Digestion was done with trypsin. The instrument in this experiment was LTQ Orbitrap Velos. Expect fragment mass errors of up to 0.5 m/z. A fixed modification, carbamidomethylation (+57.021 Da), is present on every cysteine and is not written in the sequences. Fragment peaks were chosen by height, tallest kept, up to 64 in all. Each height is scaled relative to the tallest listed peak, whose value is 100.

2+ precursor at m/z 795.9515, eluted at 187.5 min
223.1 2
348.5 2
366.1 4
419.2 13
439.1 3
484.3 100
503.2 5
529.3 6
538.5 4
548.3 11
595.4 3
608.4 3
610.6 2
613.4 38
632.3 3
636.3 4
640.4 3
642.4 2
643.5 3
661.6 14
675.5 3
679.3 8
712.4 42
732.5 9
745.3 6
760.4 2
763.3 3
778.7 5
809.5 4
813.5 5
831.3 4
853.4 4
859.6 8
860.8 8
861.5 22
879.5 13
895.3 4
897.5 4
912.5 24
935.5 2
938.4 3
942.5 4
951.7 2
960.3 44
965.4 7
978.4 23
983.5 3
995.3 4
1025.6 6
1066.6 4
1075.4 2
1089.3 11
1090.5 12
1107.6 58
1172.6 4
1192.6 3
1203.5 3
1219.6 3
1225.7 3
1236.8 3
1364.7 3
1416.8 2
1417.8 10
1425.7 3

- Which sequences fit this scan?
    TVFAFLEAVEPLVR (secure)

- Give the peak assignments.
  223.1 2 unassigned
348.5 2 unassigned
366.1 4 unassigned
419.2 13 b4
439.1 3 unassigned
484.3 100 y4
503.2 5 unassigned
529.3 6 unassigned
538.5 4 a5
548.3 11 b5-H2O
595.4 3 y5-H2O
608.4 3 unassigned
610.6 2 unassigned
613.4 38 y5
632.3 3 unassigned
636.3 4 unassigned
640.4 3 unassigned
642.4 2 unassigned
643.5 3 unassigned
661.6 14 unassigned
675.5 3 unassigned
679.3 8 b6
712.4 42 y6
732.5 9 unassigned
745.3 6 unassigned
760.4 2 unassigned
763.3 3 unassigned
778.7 5 unassigned
809.5 4 unassigned
813.5 5 unassigned
831.3 4 unassigned
853.4 4 unassigned
859.6 8 unassigned
860.8 8 unassigned
861.5 22 b8-H2O
879.5 13 b8
895.3 4 unassigned
897.5 4 unassigned
912.5 24 y8
935.5 2 unassigned
938.4 3 unassigned
942.5 4 unassigned
951.7 2 unassigned
960.3 44 unassigned
965.4 7 unassigned
978.4 23 b9
983.5 3 unassigned
995.3 4 unassigned
1025.6 6 y9
1066.6 4 unassigned
1075.4 2 unassigned
1089.3 11 unassigned
1090.5 12 b10-NH3
1107.6 58 b10
1172.6 4 y10
1192.6 3 unassigned
1203.5 3 unassigned
1219.6 3 unassigned
1225.7 3 y11-H2O
1236.8 3 unassigned
1364.7 3 unassigned
1416.8 2 b13
1417.8 10 unassigned
1425.7 3 unassigned

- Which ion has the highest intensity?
  The peak at m/z 484.3 comes from y4, that is, the last 4 residues (PLVR), charge 1+.